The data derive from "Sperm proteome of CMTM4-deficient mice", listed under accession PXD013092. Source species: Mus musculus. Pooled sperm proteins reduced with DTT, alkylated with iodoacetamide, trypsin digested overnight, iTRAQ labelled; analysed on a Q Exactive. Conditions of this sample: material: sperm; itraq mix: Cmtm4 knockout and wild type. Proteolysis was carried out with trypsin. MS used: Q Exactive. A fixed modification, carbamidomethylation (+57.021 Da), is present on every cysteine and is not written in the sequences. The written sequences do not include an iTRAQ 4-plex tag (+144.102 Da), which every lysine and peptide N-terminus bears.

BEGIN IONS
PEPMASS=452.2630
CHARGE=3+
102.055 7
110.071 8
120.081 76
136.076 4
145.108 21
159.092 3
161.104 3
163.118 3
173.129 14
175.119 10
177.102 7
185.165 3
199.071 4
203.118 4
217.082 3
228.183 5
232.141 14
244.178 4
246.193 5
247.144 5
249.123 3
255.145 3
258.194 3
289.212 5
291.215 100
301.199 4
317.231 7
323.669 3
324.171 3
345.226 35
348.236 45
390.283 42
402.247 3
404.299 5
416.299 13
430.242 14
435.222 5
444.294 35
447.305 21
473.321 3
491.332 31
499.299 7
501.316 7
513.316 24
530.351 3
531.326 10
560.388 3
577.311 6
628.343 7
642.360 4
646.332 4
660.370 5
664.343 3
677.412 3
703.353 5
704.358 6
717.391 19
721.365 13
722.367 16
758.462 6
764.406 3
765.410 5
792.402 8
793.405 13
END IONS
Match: SLVSEGFTVK [very strong, 99%]
Modifications: only the fixed ones | Chemical formula: C56[13C]6H103N13[15N]2O18 | Calculated mass: 1353.7748 Da | Precursor mass error: -5.6 ppm | Bond coverage: 9 of 9 | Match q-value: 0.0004 | Source protein: Parkin coregulated gene protein homolog (Pacrg, Q9DAK2) | Taxon: Mus musculus | Neutral mass: 1353.767 Da | Order not shown by the fragments: none
Marked peaks:
* 291.215 = y1+
* 120.081 = imm. F
* 390.283 = y2+
* 345.226 = b2+
* 444.294 = b3+
* 491.332 = y3+
* 513.316 = b4-H2O+
* 145.108 = whole tag
* 717.391 = b6+
* 232.141 = b1+
* 416.299 = a3+
* 531.326 = b4+
* 102.055 = imm. E
* 317.231 = a2+
* 660.370 = b5+
* 642.360 = b5-H2O+
* 199.071 = SE-H2O internal
* 677.412 = y5-H2O+
* 249.123 = FT internal
* 217.082 = SE internal
* 473.321 = y3-H2O+